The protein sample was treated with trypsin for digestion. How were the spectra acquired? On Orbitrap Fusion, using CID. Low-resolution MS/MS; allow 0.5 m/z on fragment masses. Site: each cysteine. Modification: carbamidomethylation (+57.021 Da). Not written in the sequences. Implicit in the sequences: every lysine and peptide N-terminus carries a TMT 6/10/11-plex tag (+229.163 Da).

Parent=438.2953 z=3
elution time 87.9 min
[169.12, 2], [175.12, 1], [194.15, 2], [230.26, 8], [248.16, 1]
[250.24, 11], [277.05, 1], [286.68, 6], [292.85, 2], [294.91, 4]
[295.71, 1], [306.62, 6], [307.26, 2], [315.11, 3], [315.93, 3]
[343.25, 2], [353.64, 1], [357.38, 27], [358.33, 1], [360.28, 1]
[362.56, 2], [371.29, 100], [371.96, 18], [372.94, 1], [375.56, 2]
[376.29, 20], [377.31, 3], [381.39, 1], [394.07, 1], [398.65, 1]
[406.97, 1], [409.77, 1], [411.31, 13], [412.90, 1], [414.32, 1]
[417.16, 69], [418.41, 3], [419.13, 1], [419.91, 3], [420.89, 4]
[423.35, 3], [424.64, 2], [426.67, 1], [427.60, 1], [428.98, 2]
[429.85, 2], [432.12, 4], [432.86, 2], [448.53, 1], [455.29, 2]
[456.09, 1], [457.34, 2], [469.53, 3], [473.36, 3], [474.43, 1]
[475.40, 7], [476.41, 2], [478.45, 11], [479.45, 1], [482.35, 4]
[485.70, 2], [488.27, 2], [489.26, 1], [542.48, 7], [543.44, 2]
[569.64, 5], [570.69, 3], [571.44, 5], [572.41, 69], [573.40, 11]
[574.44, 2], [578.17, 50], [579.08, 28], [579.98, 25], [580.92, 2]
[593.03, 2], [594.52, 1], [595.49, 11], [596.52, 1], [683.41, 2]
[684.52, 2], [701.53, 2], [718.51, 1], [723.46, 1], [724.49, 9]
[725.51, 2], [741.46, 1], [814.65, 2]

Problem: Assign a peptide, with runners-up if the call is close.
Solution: LRLEPVK (secure)

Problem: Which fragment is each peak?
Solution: 250.24 -> b2 2+; 371.29 -> b4 2+; 376.29 -> y1; 377.31 -> y1 isotope; 419.91 -> b5 2+; 457.34 -> y2-H2O; 469.53 -> b6 2+; 475.40 -> y2; 476.41 -> y2 isotope; 482.35 -> b2-NH3; 572.41 -> y3; 573.40 -> y3 isotope; 595.49 -> b3-NH3; 596.52 -> b3-NH3 isotope; 724.49 -> b4-NH3; 725.51 -> b4-NH3 isotope

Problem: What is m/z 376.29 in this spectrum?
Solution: The signal at m/z 376.29 is annotated y1: the last residue (K), charge 1+.

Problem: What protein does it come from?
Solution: B-cell receptor CD22 (CD22, P20273), residues 644 to 650.